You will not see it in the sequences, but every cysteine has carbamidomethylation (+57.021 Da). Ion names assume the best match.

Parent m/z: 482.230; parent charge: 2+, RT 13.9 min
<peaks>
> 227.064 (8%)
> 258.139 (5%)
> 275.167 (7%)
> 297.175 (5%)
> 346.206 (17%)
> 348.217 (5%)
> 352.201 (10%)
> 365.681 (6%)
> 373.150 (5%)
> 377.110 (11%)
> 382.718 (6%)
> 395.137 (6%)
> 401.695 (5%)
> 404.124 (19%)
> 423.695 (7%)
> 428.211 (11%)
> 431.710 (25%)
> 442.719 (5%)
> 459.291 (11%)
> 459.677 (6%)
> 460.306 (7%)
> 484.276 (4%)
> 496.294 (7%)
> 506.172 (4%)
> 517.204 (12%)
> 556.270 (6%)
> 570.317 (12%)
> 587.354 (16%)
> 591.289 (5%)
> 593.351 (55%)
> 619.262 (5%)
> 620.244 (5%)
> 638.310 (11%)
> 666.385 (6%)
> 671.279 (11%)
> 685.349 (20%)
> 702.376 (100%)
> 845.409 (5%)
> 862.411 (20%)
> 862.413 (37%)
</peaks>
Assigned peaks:
y2+ +QK 275.17
y3+ +A 346.21
y4+ +L 459.29
y5+ +Q 587.35
y6+ +D 702.38
y7+ +C 862.41
y7++ 431.71
b3+ +TCD 377.11
y5-NH3+ 570.32
y6-NH3+ 685.35
b6-H2O+ 671.28
int CDQ 404.12
int DQLA 428.21
int CDQL 517.20
Proposed peptide: TCDQLAQK
Est. probability: 99%
Chemical formula: C38H66N12O15S
Calculated monoisotopic mass: 962.4491 Da
Explained intensity: 55%
Cleavages seen: 6 of 7
Protein match: Multifunctional fatty acid oxidation complex subunit alpha FadJ (CCNA_00074, A0A0H3C4F3)
Protein positions: 693-700
Neutral mass: 962.445 Da
Termini: one end was not made by the enzyme
Residues whose order the peaks leave open: Q7-K8

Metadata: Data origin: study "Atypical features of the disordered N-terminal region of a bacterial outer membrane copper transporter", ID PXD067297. The sample comes from Caulobacter vibrioides NA1000. Conditions of this sample: strain: NA1000; medium: PYE. The proteins had been digested by trypsin. Source instrument: timsTOF Pro.